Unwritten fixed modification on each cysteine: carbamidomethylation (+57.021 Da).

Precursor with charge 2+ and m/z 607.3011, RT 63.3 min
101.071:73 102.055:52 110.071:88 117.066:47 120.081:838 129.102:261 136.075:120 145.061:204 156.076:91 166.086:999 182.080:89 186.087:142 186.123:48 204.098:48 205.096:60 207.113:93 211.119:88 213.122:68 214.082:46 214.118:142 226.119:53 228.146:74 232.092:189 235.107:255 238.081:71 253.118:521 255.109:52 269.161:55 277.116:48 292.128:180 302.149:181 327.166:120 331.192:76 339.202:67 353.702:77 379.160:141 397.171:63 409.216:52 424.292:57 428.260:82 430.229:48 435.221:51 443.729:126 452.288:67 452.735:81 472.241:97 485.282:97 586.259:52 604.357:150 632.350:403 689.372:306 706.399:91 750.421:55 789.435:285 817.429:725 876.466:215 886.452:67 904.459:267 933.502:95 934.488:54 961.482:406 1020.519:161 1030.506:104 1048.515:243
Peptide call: ARLSGFGQSGSF, secure
Modified residues: none
Precursor mass error: -0.9 ppm
Explained intensity: 76%
Bond coverage: 9 of 11
From protein: Alpha-methylacyl-CoA racemase (AMACR, Q9UHK6)
Residues: 105-116
Species: Homo sapiens
Stretches of unproven order: A1-R2, L3-S4
Annotated peaks:
y1+ +F: 166.086
y2+ +S: 253.118
y4+ +SG: 397.171
b2+ +AR: 228.146
b4+ +LS: 428.260
b5+ +G: 485.282
b6+ +F: 632.350
b7+ +G: 689.372
b8+ +Q: 817.429
b8++: 409.216
b9+ +S: 904.459
b9++: 452.735
b10+ +G: 961.482
b11+ +S: 1048.515
y2-H2O+: 235.107
y3-H2O+: 292.128
y4-H2O+: 379.160
b2-NH3+: 211.119
b9-H2O+: 886.452
b9-H2O++: 443.729
b10-H2O++: 472.241
b11-H2O+: 1030.506
a6+: 604.357
a8+: 789.435
a9+: 876.466
a11+: 1020.519
int(SG-CO): 117.066
int(SG): 145.061
int(GQ): 186.087
int(GF): 205.096
int(SGS-H2O): 214.082
int(SGS): 232.092
immonium Q: 101.071
immonium F: 120.081

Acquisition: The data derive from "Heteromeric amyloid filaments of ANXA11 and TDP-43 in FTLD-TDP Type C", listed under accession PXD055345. The analysed material came from Homo sapiens. Experimental condition: material: prefrontal cortex, sarkosyl-insoluble filament extract; clinical group: FTLD-TDP type C; extract: sarkosyl-insoluble, chymotrypsin digest; fraction: 1. enzyme=chymotrypsin. The instrument in this experiment was Q Exactive Plus; ions were fragmented by HCD.